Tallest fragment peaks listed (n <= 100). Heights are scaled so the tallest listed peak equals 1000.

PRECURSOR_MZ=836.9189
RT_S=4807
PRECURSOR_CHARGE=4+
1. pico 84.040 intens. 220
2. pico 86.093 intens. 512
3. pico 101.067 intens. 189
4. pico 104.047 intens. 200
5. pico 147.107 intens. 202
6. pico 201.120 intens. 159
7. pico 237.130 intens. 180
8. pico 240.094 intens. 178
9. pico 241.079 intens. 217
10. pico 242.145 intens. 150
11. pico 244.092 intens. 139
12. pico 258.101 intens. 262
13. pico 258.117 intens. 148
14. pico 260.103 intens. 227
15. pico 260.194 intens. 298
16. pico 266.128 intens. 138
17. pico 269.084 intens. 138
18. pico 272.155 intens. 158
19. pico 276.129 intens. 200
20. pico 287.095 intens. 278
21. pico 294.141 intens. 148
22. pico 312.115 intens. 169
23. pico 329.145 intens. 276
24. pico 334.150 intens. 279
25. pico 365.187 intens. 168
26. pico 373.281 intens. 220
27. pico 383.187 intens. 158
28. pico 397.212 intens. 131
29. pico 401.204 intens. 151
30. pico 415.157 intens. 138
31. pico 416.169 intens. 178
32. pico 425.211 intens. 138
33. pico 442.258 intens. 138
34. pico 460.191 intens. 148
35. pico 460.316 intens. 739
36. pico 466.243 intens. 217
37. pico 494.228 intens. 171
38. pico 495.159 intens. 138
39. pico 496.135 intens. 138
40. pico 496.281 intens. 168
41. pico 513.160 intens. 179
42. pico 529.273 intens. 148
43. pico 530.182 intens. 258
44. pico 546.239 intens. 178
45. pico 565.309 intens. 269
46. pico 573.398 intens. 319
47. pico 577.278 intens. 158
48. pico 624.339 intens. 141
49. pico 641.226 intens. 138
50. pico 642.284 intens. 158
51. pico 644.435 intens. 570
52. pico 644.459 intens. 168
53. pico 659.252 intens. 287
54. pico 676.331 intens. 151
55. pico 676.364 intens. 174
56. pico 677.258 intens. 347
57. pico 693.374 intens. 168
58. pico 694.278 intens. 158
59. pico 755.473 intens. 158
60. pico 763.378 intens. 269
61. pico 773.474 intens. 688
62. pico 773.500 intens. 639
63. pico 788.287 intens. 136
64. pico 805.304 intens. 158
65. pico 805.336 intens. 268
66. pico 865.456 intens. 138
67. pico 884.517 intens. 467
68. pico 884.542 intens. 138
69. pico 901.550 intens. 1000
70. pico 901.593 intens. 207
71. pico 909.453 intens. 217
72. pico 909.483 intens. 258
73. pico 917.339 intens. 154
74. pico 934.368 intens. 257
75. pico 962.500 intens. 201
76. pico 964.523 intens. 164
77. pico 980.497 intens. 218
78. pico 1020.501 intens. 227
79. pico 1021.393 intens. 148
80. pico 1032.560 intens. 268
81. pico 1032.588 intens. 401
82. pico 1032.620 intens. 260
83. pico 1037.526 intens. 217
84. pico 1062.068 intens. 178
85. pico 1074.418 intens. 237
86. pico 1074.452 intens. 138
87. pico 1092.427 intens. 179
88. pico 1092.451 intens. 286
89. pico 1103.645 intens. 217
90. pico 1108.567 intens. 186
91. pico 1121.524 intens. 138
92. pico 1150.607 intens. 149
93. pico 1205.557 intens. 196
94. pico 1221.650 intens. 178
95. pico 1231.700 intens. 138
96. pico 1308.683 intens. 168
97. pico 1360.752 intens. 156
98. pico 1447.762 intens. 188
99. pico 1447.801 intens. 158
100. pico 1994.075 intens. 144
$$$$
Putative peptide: DGNQDFQESAIQSLQHVSEQAMQEAISLIK
Estimated confidence: 0.99
PTMs: none; Elemental formula: C141H226N40O52S; Calculated monoisotopic mass: 3343.5990 Da; Precursor mass error: +14.2 ppm; Explained intensity: 41%; Bonds covered: 18 of 29; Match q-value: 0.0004; Observed mass: 3343.646 Da; Residues the ladder does not order: D1-N3, I11-V17, S18-Q20, I29-K30
Identified fragments:
| m/z | ion |
|---|---|
| 260.194 | y2 |
| 269.084 | b3-H2O |
| 287.095 | b3 |
| 329.145 | int EQA |
| 373.281 | y3 |
| 401.204 | int ESAI |
| 415.157 | b4 |
| 442.258 | y8-H2O^2 |
| 460.191 | int EQAM |
| 460.316 | y4 |
| 466.243 | int SLQH |
| 513.160 | b5-NH3 |
| 530.182 | b5 |
| 573.398 | y5 |
| 644.435 | y6 |
| 659.252 | b6-H2O |
| 677.258 | b6 |
| 755.473 | y7-H2O |
| 773.474 | y7 |
| 788.287 | b7-NH3 |
| 805.304 | b7 |
| 884.517 | y8-NH3 |
| 901.550 | y8 |
| 917.339 | b8-NH3 |
| 934.368 | b8 |
| 1021.393 | b9 |
| 1032.588 | y9 |
| 1074.418 | b10-H2O |
| 1092.427 | b10 |
| 1121.524 | b20^2 |
| 1447.762 | y13 |
| 1994.075 | y18-H2O |

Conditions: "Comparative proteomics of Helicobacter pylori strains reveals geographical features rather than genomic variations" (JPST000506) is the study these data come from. Sample details: organism: Helicobacter pylori. Digestion enzyme: trypsin.